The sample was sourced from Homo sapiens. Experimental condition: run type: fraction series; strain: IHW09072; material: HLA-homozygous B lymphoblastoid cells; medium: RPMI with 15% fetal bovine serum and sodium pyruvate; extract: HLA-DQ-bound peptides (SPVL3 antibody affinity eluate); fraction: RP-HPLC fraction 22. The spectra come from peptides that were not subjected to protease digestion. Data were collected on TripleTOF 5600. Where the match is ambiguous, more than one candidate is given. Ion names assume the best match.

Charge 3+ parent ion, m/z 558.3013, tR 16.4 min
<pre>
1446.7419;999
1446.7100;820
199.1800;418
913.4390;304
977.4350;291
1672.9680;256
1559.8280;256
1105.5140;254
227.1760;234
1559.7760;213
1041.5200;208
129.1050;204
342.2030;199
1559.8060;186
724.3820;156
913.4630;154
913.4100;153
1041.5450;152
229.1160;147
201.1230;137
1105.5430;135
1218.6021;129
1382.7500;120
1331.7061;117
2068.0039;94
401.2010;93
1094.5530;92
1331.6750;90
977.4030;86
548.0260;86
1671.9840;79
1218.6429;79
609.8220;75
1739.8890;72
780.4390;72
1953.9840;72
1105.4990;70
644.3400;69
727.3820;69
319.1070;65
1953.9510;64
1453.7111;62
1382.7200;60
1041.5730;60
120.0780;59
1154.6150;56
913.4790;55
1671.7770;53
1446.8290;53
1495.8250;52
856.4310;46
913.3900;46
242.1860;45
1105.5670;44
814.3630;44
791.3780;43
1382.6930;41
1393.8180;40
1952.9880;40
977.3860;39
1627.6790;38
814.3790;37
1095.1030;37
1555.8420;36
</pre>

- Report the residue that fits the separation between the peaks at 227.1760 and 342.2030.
  They sit 115.0270 apart, and that matches aspartate (D) (residue mass 115.0269).

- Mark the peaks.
  y4 at 401.2010, y6 +SR at 644.3400, y7 +M[Oxidation] at 791.3780, y9 +GE at 977.4350, y10 +K at 1105.5430, y11 +I at 1218.6021, y11²⁺ at 609.8220, y12 +I at 1331.7061, y13 +D at 1446.7100, y14 +L at 1559.8060, b2 +IL at 227.1760, b3 +D at 342.2030, b14 at 1555.8420, y2-H2O at 229.1160, y9-CH4SO at 913.4390, y11-CH4SO at 1154.6150, y14-CH4SO at 1495.8250, a2 at 199.1800

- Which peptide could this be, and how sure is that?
  ILDIIKGEM[Oxidation]SRPGEV
Chance of being right: 99%
Could also be: none

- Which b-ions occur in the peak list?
  b2, b3 and b14.

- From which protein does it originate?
  Prosaposin (PSAP, P07602), residues 117 to 131.

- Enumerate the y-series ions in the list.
  y4, y6, y7, y9, y10, y11, y12, y13 and y14.